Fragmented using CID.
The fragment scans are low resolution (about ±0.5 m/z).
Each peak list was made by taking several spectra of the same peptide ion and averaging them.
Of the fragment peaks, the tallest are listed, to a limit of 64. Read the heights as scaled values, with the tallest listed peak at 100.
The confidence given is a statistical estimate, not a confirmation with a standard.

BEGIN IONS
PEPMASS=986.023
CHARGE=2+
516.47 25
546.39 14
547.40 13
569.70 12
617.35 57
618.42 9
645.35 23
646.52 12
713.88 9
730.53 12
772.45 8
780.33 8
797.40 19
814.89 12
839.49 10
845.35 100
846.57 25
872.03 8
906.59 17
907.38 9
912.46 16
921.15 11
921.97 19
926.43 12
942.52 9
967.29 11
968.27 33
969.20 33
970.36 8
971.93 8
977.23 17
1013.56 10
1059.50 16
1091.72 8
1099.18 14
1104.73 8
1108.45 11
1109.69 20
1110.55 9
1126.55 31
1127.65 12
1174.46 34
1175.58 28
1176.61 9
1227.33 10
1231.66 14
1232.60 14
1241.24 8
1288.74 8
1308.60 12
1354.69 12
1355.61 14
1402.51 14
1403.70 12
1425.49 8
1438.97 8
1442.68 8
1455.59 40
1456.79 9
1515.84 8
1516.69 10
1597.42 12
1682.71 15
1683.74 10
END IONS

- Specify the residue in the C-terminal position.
  R = arginine.

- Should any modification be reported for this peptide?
  Modifications to report: none.

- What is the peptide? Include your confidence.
  NIDIIDIDTIDITNLNR
Probability: 99%

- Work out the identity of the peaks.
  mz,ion
845.35,y7
617.35,y5
1455.59,b13
1174.46,y10
1126.55,b10
1175.58,y10 isotope
516.47,y4
797.40,b7
977.23,p-H2O²⁺
912.46,b8
1059.50,y9
1682.71,b15
1402.51,y12
1354.69,b12
730.53,y6
1403.70,y12 isotope
1127.65,b10 isotope
814.89,y14²⁺
1108.45,b10-H2O
1683.74,b15 isotope
1013.56,b9
618.42,y5 isotope
1515.84,y13
780.33,b7-NH3

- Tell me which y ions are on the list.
  y4, y5, y6, y7, y9, y10, y12, y13 and y14.